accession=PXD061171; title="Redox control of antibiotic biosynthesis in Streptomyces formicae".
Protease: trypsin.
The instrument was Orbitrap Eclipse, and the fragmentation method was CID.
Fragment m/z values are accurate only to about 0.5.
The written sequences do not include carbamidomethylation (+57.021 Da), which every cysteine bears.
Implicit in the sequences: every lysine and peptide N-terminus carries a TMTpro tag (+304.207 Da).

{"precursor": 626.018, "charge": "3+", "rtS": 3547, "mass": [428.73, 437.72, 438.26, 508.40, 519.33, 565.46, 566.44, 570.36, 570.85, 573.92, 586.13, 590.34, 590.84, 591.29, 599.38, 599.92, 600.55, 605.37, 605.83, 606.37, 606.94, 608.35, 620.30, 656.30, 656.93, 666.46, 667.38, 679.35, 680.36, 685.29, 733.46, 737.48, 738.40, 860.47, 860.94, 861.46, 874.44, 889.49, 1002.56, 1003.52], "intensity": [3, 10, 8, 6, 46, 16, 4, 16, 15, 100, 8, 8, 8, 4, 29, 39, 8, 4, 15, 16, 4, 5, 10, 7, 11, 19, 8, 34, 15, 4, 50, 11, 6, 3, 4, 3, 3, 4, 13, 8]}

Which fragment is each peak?
508.40  y2
565.46  y3
666.46  y4
737.48  y5
874.44  y6
437.72  y6 2+
599.38  y9 2+
679.35  b4
889.49  b6
1002.56  b7
570.36  b8 2+
605.83  b9 2+
656.30  b10 2+
428.73  y6-H2O 2+
590.34  y9-H2O 2+
620.30  prec-H2O 3+
566.44  y3 iso1
667.38  y4 iso1
680.36  b4 iso1
738.40  y5 iso1
1003.52  b7 iso1

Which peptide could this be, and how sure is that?
1. DGSDPLLHATGGK (99%)

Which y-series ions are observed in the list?
y2, y3, y4, y5, y6 and y9.

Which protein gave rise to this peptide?
Tat pathway signal sequence domain protein (KY5_2926, A0A291Q935), residues 65 to 77.

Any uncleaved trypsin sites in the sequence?
No site was missed.